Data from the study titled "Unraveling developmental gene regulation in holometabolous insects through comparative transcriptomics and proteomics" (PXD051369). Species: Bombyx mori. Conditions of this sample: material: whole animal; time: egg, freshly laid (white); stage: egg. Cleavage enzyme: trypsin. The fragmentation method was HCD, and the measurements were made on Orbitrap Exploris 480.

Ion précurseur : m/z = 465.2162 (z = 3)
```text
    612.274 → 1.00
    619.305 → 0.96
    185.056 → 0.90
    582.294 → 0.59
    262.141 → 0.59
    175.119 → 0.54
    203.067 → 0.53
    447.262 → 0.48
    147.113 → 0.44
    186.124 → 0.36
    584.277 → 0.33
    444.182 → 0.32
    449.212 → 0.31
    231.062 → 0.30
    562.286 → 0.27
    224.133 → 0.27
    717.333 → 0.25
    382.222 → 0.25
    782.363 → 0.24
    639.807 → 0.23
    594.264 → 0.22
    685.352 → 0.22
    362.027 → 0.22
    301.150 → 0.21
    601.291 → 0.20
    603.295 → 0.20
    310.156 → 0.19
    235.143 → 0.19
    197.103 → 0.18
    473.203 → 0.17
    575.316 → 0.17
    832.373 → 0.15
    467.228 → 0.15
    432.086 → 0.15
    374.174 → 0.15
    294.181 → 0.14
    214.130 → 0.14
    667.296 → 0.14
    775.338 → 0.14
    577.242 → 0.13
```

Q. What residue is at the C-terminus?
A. The residue is lysine (K).

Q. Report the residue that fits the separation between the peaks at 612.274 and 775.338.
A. gap=163.064; residue=tyrosine (Y); residue mass=163.063

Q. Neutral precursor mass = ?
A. M = (m/z − 1.00728) × 3 = 1392.627 Da.

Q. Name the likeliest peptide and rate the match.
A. DDGRPAYGDGKDK
Estimated confidence: near certain, 99%

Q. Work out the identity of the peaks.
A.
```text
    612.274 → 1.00 b6
    619.305 → 0.96 y6
    185.056 → 0.90 n/a
    582.294 → 0.59 y11(2+)
    262.141 → 0.59 y2
    175.119 → 0.54 n/a
    203.067 → 0.53 a2
    447.262 → 0.48 y4
    147.113 → 0.44 y1
    186.124 → 0.36 GK internal
    584.277 → 0.33 a6
    444.182 → 0.32 b4
    449.212 → 0.31 n/a
    231.062 → 0.30 b2
    562.286 → 0.27 y5
    224.133 → 0.27 y4(2+)
    717.333 → 0.25 n/a
    382.222 → 0.25 GRPA internal
    782.363 → 0.24 y7
    639.807 → 0.23 y12(2+)
    594.264 → 0.22 b6-18
    685.352 → 0.22 n/a
    362.027 → 0.22 n/a
    301.150 → 0.21 y6-18(2+)
    601.291 → 0.20 y6-18
    603.295 → 0.20 n/a
    310.156 → 0.19 y6(2+)
    235.143 → 0.19 n/a
    197.103 → 0.18 n/a
    473.203 → 0.17 n/a
    575.316 → 0.17 n/a
    832.373 → 0.15 n/a
    467.228 → 0.15 n/a
    432.086 → 0.15 n/a
    374.174 → 0.15 n/a
    294.181 → 0.14 n/a
    214.130 → 0.14 GR internal
    667.296 → 0.14 n/a
    775.338 → 0.14 b7
    577.242 → 0.13 n/a
```

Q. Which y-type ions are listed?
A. y1, y2, y4, y5, y6, y7, y11 and y12.

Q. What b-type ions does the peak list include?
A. b2, b4, b6 and b7.

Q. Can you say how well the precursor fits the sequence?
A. m/z (calc) = 465.2163; error = -0.1 ppm.

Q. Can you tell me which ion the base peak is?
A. The ion observed at m/z 612.274 is b6. It represents the first 6 residues (DDGRPA), charge 1+.